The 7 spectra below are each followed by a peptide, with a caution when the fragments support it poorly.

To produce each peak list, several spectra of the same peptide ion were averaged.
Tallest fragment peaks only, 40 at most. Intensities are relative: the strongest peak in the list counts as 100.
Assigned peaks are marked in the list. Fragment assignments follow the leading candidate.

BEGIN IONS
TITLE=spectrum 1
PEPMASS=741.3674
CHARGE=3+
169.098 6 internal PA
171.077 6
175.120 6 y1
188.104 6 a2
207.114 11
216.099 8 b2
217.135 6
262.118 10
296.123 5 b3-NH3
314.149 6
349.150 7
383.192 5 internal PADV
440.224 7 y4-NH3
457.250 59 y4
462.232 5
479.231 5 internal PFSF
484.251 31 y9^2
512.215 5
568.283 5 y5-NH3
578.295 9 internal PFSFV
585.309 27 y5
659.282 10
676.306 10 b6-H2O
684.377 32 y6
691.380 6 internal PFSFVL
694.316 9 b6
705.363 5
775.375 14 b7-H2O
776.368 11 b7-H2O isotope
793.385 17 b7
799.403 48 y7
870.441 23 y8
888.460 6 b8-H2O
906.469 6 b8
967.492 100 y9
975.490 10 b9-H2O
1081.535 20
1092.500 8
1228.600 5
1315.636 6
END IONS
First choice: QSPFSFVLSFN[+0.9840]PADVQPNAR
Posterior probability: 0.99

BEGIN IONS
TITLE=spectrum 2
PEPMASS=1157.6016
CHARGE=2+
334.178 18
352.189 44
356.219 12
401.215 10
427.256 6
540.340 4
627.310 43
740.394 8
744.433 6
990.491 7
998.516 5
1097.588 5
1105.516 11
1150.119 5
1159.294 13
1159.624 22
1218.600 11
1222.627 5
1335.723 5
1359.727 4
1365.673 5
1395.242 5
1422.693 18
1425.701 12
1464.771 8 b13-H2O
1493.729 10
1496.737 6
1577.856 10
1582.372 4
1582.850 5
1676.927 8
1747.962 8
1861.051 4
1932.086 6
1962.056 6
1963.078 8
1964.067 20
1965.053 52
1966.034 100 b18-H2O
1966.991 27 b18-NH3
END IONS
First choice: Q[-17.0265]QTILQM[+15.9949]VIDQGQVSVTDLAK
Posterior probability: 0.60

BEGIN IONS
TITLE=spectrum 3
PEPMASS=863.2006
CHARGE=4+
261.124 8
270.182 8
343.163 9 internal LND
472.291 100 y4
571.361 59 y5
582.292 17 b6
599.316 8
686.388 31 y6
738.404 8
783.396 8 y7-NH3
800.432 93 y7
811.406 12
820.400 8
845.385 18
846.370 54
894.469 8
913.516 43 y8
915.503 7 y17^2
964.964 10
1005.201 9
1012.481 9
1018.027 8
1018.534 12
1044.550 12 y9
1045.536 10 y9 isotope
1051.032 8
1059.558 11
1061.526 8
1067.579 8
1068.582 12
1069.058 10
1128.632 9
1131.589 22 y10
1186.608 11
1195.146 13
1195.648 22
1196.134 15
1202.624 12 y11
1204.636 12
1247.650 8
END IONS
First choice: Q[-17.0265]VGSNIKPFLYTAAM[+15.9949]DKGLTLASMLNDVPISR
Posterior probability: 0.90

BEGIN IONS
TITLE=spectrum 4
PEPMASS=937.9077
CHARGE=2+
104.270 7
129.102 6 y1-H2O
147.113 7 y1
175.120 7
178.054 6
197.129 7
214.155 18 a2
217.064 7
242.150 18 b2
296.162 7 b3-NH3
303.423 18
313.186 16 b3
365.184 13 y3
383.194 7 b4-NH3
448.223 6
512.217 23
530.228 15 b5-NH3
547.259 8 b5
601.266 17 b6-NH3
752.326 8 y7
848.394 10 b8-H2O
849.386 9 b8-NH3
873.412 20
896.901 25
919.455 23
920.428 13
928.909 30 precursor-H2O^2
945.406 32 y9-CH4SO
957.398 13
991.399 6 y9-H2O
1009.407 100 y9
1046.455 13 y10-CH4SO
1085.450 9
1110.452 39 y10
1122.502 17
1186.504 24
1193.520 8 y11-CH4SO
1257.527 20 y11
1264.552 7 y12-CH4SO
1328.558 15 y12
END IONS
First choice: QLASM[+15.9949]AFTPC[+57.0215]GSQDM[+15.9949]AK
Posterior probability: 0.99

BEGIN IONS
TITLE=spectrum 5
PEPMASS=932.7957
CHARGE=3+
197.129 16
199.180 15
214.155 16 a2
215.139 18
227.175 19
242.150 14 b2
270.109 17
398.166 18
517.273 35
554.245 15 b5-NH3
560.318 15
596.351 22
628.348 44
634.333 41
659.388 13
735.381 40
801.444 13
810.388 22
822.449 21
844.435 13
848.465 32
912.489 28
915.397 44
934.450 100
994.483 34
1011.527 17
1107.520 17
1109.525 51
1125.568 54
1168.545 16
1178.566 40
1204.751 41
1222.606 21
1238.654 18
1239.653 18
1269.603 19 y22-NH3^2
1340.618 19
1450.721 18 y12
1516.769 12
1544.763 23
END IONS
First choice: QLEEAFVSAQKDPEFQAQFN[+0.9840]DLLK
Posterior probability: 0.60

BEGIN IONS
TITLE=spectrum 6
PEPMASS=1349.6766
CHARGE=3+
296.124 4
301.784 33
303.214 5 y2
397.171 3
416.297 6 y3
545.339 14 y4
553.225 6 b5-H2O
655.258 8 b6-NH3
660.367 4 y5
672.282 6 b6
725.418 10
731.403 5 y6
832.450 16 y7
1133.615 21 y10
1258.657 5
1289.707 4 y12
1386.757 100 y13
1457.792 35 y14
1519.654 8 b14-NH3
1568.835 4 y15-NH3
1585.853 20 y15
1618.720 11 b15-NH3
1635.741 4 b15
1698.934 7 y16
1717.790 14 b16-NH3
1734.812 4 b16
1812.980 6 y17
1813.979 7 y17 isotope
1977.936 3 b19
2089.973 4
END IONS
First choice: QEPTDTPVSHDDTIVVTAAEQNLQAPGVSTITADEIRK
Posterior probability: 0.90

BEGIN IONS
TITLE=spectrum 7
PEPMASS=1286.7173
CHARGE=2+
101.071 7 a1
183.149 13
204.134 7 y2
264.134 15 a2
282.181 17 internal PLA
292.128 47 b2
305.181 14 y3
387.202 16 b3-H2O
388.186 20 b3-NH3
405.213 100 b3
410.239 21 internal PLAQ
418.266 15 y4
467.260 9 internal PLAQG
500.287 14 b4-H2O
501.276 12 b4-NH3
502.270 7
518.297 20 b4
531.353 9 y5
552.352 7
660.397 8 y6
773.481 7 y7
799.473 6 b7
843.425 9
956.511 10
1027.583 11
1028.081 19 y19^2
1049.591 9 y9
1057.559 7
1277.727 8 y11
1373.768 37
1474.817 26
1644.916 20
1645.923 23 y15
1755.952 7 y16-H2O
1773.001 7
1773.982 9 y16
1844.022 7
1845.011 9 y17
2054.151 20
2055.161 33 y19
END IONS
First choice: QYLLPLAQGITPN[+0.9840]IFELEILTGK
Posterior probability: 0.75
Other contenders: QYLLPLAQ[+0.9840]GITPNIFELEILTGK, 0.20

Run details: Biological source: Escherichia coli. Spectra were acquired by HCD fragmentation.